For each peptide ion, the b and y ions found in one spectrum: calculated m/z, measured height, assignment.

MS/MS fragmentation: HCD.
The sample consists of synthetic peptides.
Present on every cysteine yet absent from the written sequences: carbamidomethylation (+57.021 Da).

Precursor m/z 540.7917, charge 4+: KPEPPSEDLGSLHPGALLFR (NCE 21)
226.155	21	b2
275.155	23	b5^2
318.671	16	b6^2
355.198	56	b3
383.193	26	b7^2
387.237	12	y7^2
427.587	53	y12^3
440.706	146	b8^2
452.250	46	b4
455.767	22	y8^2
465.930	20	y13^3
497.248	180	b9^2
512.309	38	y9^2
514.591	13	b15^3
525.759	39	b10^2
549.303	14	b5
555.825	113	y10^2
584.335	999	y11^2
602.656	39	y17^3
636.335	77	b6
640.877	142	y12^2
698.391	224	y13^2
762.912	42	y14^2
765.378	60	b7
773.467	47	y7
806.428	25	y15^2
880.405	212	b8

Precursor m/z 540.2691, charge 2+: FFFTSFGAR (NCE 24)
175.119	10	y1
246.156	4	y2
295.144	419	b2
303.178	39	y3
393.201	37	y7^2
442.213	49	b3
450.246	69	y4
466.735	21	y8^2
537.278	182	y5
543.260	21	b4
630.292	3	b5
638.326	363	y6
785.394	999	y7
932.462	94	y8

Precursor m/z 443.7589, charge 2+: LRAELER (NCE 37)
175.119	999	y1
235.640	23	b4^2
270.192	137	b2
292.182	5	b5^2
304.162	58	y2
341.230	35	b3
356.703	2	b6^2
387.217	123	y6^2
417.246	248	y3
470.272	594	b4
546.288	155	y4
583.356	266	b5
617.325	753	y5
712.399	216	b6